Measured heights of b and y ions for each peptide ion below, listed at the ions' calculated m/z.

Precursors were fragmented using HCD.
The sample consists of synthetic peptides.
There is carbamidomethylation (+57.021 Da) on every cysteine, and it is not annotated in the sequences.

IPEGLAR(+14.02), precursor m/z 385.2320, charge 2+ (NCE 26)
    189.135: 1.0 (y1)
    211.144: 2.0 (b2)
    260.172: 1.0 (y2)
    328.690: 100.0 (y6^2)
    430.277: 16.0 (y4)
    559.320: 20.0 (y5)
    656.373: 19.0 (y6)

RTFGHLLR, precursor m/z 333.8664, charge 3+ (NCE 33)
    175.119: 59.3 (y1)
    258.156: 18.5 (b2)
    269.677: 18.5 (y4^2)
    288.203: 51.9 (y2)
    298.187: 3.7 (y5^2)
    300.156: 5.6 (b5^2)
    401.287: 90.7 (y3)
    405.224: 18.5 (b3)
    462.246: 100.0 (b4)
    538.346: 9.3 (y4)
    595.367: 11.1 (y5)
    599.305: 16.7 (b5)
    742.436: 1.9 (y6)

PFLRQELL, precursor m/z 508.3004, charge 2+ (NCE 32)
    132.102: 28.0 (y1)
    245.128: 25.0 (b2)
    245.186: 11.0 (y2)
    257.660: 2.0 (b4^2)
    321.690: 9.0 (b5^2)
    358.213: 3.0 (b3)
    386.211: 98.0 (b6^2)
    442.753: 24.0 (b7^2)
    514.314: 10.0 (b4)
    642.372: 11.0 (b5)
    658.388: 19.0 (y5)
    771.415: 100.0 (b6)
    884.499: 30.0 (b7)
    918.541: 95.0 (y7)

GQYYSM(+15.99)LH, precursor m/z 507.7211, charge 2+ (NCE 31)
    156.077: 29.0 (y1)
    186.087: 100.0 (b2)
    269.161: 17.0 (y2)
    333.649: 7.0 (y5^2)
    349.151: 14.0 (b3)
    415.181: 5.0 (y6^2)
    416.196: 10.0 (y3)
    503.228: 62.0 (y4)
    512.214: 2.0 (b4)
    666.292: 56.0 (y5)
    829.355: 64.0 (y6)

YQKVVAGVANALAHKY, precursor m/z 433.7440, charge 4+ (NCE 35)
    182.081: 16.7 (y1)
    224.121: 6.7 (y3^2)
    259.640: 6.7 (y4^2)
    260.150: 6.7 (b4^2)
    292.129: 80.0 (b2)
    310.176: 100.0 (y2)
    316.182: 10.0 (y5^2)
    351.700: 13.3 (y6^2)
    373.713: 6.7 (b7^2)
    408.722: 23.3 (y7^2)
    420.224: 23.3 (b3)
    423.248: 13.3 (b8^2)
    444.240: 46.7 (y8^2)
    447.235: 83.3 (y3)
    458.766: 3.3 (b9^2)
    493.775: 10.0 (y9^2)
    515.788: 3.3 (b10^2)
    518.272: 83.3 (y4)
    519.293: 90.0 (b4)
    522.285: 20.0 (y10^2)
    551.306: 6.7 (b11^2)
    557.804: 13.3 (y11^2)
    618.361: 16.7 (b5)
    631.356: 43.3 (y5)
    702.393: 36.7 (y6)
    746.420: 23.3 (b7)
    816.436: 33.3 (y7)
    845.488: 10.0 (b8)
    887.473: 40.0 (y8)
    916.525: 10.0 (b9)
    1043.563: 3.3 (y10)

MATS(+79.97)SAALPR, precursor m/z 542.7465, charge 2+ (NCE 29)
    175.119: 32.0 (y1)
    203.085: 75.0 (b2)
    272.172: 100.0 (y2)
    304.133: 20.0 (b3)
    385.256: 52.0 (y3)
    441.708: 18.0 (y8^2)
    456.293: 81.0 (y4)
    477.226: 20.0 (y9^2)
    527.330: 56.0 (y5)
    614.362: 62.0 (y6)
    781.360: 40.0 (y7)
    882.408: 18.0 (y8)
    953.445: 21.0 (y9)

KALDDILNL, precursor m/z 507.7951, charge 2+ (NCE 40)
    132.102: 96.3 (y1)
    200.139: 32.1 (b2)
    246.145: 42.0 (y2)
    313.223: 35.8 (b3)
    428.250: 27.2 (b4)
    543.277: 91.4 (b5)
    656.361: 100.0 (b6)
    769.445: 23.4 (b7)
    883.488: 9.9 (b8)

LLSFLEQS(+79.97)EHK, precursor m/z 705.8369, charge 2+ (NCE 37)
    147.113: 18.0 (y1)
    227.175: 100.0 (b2)
    284.172: 53.0 (y2)
    314.207: 41.0 (b3)
    413.214: 17.0 (y3)
    461.276: 9.0 (b4)
    580.213: 6.0 (y4)
    950.398: 22.0 (y7)
    1097.466: 8.0 (y8)
    1184.498: 13.0 (y9)

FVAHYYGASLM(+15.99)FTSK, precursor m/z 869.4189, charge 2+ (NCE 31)
    147.113: 26.3 (y1)
    234.145: 68.4 (y2)
    247.144: 45.6 (b2)
    318.181: 7.0 (b3)
    335.193: 49.1 (y3)
    455.240: 100.0 (b4)
    482.261: 49.1 (y4)
    555.274: 5.3 (b10^2)
    618.303: 93.0 (b5)
    628.792: 7.0 (b11^2)
    629.296: 28.1 (y5)
    702.326: 7.0 (b12^2)
    710.832: 54.4 (y12^2)
    742.380: 14.0 (y6)
    746.350: 31.6 (y13^2)
    781.367: 40.4 (b6)
    795.885: 5.3 (y14^2)
    829.412: 21.1 (y7)
    900.450: 10.5 (y8)
    909.425: 26.3 (b8)
    957.471: 61.4 (y9)
    996.457: 26.3 (b9)
    1109.542: 17.5 (b10)
    1120.534: 100.0 (y10)
    1256.577: 14.0 (b11)
    1283.598: 89.5 (y11)
    1403.645: 7.0 (b12)
    1420.657: 12.3 (y12)

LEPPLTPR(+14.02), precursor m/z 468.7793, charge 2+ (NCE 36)
    189.135: 3.0 (y1)
    243.134: 11.0 (b2)
    286.187: 7.0 (y2)
    299.190: 77.0 (y5^2)
    347.716: 71.0 (y6^2)
    387.235: 22.0 (y3)
    500.319: 26.0 (y4)
    597.372: 100.0 (y5)
    694.425: 42.0 (y6)

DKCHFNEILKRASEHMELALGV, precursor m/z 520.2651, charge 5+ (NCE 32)
    118.086: 37.0 (y1)
    175.108: 43.0 (y2)
    244.129: 4.0 (b2)
    404.160: 4.0 (b3)
    466.190: 2.0 (b7^2)
    522.732: 2.0 (b8^2)
    541.219: 4.0 (b4)
    578.787: 8.0 (y11^2)
    579.274: 1.0 (b9^2)
    622.641: 26.0 (b15^3)
    666.321: 22.0 (b16^3)
    688.287: 1.0 (b5)
    709.335: 100.0 (b17^3)
    747.030: 45.0 (b18^3)
    770.709: 34.0 (b19^3)
    864.928: 2.0 (b14^2)
    933.457: 6.0 (b15^2)
    998.498: 2.0 (y9)
    998.978: 3.0 (b16^2)
    1063.499: 2.0 (b17^2)